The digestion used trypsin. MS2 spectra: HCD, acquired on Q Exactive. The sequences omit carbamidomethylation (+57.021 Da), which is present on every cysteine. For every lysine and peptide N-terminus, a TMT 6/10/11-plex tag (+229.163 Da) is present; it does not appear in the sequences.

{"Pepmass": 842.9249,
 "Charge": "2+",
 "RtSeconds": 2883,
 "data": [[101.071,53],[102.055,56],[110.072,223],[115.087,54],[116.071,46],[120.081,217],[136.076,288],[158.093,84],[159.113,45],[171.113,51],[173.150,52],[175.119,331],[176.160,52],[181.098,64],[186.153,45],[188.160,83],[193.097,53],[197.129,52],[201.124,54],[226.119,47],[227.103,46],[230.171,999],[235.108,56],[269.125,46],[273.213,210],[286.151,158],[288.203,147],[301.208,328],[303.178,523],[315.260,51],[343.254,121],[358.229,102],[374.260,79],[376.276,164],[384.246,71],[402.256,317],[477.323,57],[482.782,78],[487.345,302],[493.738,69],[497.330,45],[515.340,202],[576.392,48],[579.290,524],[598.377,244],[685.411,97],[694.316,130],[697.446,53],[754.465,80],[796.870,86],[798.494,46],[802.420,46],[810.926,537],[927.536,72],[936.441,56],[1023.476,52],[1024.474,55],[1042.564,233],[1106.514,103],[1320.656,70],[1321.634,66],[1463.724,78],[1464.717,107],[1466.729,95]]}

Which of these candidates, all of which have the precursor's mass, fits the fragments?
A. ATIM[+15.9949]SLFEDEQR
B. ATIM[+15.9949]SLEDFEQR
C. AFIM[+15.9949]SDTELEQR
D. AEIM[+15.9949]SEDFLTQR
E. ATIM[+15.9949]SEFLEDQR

Option B: ATIM[+15.9949]SLEDFEQR.

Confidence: near certain, 99%
Peak annotations: 175.119: y1 | 303.178: y2 | 579.290: y4 | 694.316: y5 | 936.441: y7 | 1023.476: y8 | 301.208: b1 | 402.256: b2 | 515.340: b3 | 158.093: y1-NH3 | 286.151: y2-NH3 | 1106.514: y9-CH4SO | 384.246: b2-H2O | 497.330: b3-H2O | 598.377: b4-CH4SO | 685.411: b5-CH4SO | 798.494: b6-CH4SO | 927.536: b7-CH4SO | 1042.564: b8-CH4SO | 273.213: a1 | 374.260: a2 | 487.345: a3 | 810.926: p-CH4SO++ | 201.124: int. SL | 101.071: immonium Q | 102.055: immonium E | 120.081: immonium F | 230.171: tag ion | 1024.474: y8 isotope